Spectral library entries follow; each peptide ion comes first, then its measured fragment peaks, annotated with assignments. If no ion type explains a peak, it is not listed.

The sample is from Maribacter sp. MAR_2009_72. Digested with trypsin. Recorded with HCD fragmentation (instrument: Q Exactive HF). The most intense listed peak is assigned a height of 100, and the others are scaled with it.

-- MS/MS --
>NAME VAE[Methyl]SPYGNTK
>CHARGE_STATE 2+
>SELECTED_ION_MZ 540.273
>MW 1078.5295
# m/z	Int.	assignment
84.081	40	K-NH3 immonium
87.055	7	N immonium
129.102	98	y1-H2O
130.086	11	y1-NH3
136.076	12	Y immonium
143.118	62	a2
147.113	22	y1
171.113	58	b2
314.170	30	b3
340.174	49	y6(2+)
383.192	8	b4-H2O
419.226	20	y4
446.211	17	y8-H2O(2+)
582.284	13	y5
661.321	9	b6
679.339	100	y6
748.354	9	y7-H2O
766.370	59	y7
909.424	25	y8
980.471	15	y9
Confidence: fairly high